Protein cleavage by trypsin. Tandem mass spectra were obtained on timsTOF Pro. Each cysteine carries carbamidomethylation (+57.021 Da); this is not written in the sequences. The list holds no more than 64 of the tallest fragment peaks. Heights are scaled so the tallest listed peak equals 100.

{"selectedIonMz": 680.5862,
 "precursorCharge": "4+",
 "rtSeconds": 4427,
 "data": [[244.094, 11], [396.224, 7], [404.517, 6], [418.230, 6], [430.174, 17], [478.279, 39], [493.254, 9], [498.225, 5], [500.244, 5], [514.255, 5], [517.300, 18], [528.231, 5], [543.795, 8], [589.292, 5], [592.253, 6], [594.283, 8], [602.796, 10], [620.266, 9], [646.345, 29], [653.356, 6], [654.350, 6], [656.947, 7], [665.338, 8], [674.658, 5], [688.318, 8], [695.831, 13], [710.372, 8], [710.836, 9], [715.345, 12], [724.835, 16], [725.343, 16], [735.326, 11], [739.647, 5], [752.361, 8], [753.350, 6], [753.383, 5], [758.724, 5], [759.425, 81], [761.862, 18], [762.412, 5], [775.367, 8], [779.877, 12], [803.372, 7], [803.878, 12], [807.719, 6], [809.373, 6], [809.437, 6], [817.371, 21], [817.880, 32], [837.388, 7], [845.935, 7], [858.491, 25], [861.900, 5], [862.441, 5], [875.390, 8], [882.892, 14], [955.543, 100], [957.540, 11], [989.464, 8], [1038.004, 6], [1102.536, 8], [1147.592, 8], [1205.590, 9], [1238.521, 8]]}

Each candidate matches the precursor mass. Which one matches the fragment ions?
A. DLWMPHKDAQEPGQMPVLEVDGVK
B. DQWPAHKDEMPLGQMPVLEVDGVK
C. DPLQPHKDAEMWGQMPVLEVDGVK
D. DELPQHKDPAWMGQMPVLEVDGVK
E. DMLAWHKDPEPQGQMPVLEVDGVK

Answer: B, DQWPAHKDEMPLGQMPVLEVDGVK. b and y ions matched to peaks: 12 for A, 16 for B, 12 for C, 12 for D and 12 for E.

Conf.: 0.99
What each peak is: b2 = 244.09, PLGQ internal = 396.22, y4 = 418.23, b3 = 430.17, y9++ = 478.28, y5 = 517.30, y10++ = 543.80, y6 = 646.35, PVLEVD internal = 653.36, b12++ = 724.84, b12++ 13C = 725.34, b6 = 735.33, b13++ = 753.35, y7 = 759.43, b14++ = 817.37, b14++ 13C = 817.88, y8 = 858.49, y16-H2O++ = 862.44, b15++ = 882.89, y9 = 955.54, b10 = 1238.52